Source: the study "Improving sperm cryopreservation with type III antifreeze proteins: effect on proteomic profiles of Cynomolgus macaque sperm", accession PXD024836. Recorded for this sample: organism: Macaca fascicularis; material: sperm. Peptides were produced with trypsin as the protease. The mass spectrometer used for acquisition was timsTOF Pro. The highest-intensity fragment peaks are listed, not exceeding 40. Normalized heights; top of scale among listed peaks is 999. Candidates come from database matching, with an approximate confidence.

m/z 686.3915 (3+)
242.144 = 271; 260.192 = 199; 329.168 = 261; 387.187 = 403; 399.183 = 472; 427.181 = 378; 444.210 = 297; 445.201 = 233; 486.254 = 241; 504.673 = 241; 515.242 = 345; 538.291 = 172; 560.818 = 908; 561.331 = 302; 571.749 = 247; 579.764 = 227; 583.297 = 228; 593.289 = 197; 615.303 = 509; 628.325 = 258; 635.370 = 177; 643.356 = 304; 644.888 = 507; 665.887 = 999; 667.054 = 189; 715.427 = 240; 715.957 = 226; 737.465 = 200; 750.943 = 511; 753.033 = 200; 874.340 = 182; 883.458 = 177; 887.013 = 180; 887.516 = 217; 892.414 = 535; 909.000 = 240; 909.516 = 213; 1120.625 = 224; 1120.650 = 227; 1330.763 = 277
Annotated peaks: y2 +IK 260.19, y6 737.47, y9 +PK(+43.01)D 1120.65, y9 2+ 560.82, y11 +PI 1330.76, y11 2+ 665.89, y12 2+ +V 715.43, y13 2+ +A 750.94, b2 +LQ 242.14, b4 +SD 444.21, b6 +IA 628.33, b4-NH3 427.18, internal SDIA 387.19
Plausible peptides: {"LQSDIAVPIPK(+43.01)DHQVLIK": "about even"}
Neutral mass: 2056.153 Da